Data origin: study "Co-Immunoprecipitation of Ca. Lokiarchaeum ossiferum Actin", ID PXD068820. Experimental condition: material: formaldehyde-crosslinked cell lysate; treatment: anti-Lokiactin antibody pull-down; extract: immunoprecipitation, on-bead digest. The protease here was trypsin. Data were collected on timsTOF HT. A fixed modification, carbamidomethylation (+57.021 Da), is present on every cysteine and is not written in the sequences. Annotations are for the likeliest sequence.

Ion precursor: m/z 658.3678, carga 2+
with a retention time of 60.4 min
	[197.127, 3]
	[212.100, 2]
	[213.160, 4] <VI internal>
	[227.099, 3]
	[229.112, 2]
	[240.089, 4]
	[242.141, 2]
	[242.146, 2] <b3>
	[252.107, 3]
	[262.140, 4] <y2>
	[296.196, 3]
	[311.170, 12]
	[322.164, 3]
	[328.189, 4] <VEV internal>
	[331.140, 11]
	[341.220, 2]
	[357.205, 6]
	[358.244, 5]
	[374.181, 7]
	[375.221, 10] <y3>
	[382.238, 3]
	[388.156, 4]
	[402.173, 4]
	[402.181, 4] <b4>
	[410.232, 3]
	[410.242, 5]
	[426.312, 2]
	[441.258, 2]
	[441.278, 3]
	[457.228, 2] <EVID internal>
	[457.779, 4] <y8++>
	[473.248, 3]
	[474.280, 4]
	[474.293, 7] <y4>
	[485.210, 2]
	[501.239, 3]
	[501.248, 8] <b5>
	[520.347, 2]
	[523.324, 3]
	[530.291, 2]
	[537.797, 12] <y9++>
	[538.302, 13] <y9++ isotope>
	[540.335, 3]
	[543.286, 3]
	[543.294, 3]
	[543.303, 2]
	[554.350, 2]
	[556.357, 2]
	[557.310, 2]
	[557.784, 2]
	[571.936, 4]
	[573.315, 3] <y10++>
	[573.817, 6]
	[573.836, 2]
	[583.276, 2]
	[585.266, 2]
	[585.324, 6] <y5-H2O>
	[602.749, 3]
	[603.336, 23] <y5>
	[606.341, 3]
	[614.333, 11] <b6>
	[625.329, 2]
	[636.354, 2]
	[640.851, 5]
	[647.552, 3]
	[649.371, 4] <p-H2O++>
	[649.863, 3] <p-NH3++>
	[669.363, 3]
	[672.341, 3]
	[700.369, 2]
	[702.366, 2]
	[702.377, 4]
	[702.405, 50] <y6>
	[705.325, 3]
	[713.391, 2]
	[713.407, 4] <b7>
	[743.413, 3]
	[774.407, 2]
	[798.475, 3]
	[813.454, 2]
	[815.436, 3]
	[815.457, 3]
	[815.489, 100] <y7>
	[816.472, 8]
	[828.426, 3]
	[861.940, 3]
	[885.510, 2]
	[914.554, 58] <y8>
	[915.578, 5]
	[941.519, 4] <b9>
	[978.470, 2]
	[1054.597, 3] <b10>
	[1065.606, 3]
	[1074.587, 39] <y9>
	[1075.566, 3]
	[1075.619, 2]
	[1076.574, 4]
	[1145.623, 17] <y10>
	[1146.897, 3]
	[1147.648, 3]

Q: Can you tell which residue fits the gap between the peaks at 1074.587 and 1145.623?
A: Subtraction gives 71.036, which matches the residue mass of alanine (A) (71.037).

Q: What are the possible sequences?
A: GLACVIVEVIDK (99%)

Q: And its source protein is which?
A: 50S ribosomal protein L14e (NEF87_001853, A0ABY6HPX6), residues 19 to 30.

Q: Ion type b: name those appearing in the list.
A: b3, b4, b5, b6, b7, b9 and b10.

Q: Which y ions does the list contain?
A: y2, y3, y4, y5, y6, y7, y8, y9 and y10.

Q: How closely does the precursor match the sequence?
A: The error is -0.5 ppm relative to the theoretical m/z of 658.3681.